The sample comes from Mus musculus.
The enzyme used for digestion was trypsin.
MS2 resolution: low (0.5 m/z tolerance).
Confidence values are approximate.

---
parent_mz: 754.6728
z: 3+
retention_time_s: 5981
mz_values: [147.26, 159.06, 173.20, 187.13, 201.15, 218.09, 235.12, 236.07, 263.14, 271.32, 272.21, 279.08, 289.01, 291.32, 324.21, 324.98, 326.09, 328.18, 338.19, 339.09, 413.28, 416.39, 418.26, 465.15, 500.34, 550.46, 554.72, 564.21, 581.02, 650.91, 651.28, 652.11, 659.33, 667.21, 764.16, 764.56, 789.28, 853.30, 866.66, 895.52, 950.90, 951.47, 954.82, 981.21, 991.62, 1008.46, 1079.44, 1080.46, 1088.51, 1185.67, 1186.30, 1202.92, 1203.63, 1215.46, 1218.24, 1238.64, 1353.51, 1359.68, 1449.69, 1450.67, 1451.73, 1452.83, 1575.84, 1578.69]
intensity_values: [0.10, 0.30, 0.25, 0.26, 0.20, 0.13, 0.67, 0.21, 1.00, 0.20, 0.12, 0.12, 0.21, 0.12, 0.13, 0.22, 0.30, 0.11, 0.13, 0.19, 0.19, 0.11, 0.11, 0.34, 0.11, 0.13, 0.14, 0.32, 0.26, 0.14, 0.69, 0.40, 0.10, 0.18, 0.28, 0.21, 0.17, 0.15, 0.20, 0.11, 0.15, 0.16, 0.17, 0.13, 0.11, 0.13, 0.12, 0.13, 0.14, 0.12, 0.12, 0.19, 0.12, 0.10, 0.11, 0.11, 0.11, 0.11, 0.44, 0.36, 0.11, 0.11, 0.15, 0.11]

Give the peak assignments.
mz,ion
147.26,y1 +K
218.09,y2 +A
465.15,y4 +SC(+57.02)
564.21,y5 +V
651.28,y6 +S
326.09,y6(2+)
764.16,y7 +I
1079.44,y9 +WE
1449.69,y13
789.28,y14(2+) +K
950.90,y16(2+) +YC(+57.02)
263.14,b2 +MM
201.15,y2-17
991.62,y17-18(2+)
667.21,b5-18
235.12,a2
159.06,imm(W)
1450.67,y13 iso1

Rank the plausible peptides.
MMVYC(+57.02)KPSGEWEISVSC(+57.02)AK
P(correct): 0.99

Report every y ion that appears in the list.
y1, y2, y4, y5, y6, y7, y9, y13, y14 and y16.

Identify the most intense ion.
For m/z 263.14, the assignment is b2: the first 2 residues (MM), charge 1+.

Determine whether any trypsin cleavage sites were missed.
There are none.